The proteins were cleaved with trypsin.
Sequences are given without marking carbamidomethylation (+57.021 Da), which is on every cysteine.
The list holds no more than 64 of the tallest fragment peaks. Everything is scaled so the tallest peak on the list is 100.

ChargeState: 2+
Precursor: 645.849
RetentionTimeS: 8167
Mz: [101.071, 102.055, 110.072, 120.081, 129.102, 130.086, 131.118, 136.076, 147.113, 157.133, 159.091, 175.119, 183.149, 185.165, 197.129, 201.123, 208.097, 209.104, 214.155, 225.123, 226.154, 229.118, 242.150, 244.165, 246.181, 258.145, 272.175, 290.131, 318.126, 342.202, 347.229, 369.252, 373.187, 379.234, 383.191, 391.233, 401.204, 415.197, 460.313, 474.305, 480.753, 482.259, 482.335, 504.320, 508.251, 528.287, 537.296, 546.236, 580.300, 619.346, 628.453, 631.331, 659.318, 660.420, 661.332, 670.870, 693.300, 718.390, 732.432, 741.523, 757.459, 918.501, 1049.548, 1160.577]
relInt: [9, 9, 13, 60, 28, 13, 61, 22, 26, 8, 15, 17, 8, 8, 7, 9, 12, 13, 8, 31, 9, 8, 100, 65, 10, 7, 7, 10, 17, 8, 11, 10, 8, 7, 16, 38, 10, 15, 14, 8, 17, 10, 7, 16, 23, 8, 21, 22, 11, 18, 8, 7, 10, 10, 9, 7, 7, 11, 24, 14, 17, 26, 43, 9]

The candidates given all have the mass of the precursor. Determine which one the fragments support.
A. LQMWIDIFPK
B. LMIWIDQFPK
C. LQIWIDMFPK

The answer is A, LQMWIDIFPK.

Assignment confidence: secure, 99%
Peak assignments:
  242.150 b2
  244.165 y2
  120.081 imm F
  1049.548 y8
  391.233 y3
  225.123 b2-NH3
  129.102 y1-H2O
  918.501 y7
  147.113 y1
  732.432 y6
  546.236 internal-MWID
  619.346 y5
  318.126 internal-MW
  504.320 y4
  159.091 imm W
  415.197 internal-WID
  130.086 y1-NH3
  580.300 y9-H2O 2+
  290.131 internal-MW-CO
  101.071 imm Q
  226.154 y2-H2O
  201.123 internal-ID-CO
  1160.577 y9-NH3
  373.187 b3
  214.155 a2
  229.118 internal-ID
  342.202 internal-IDI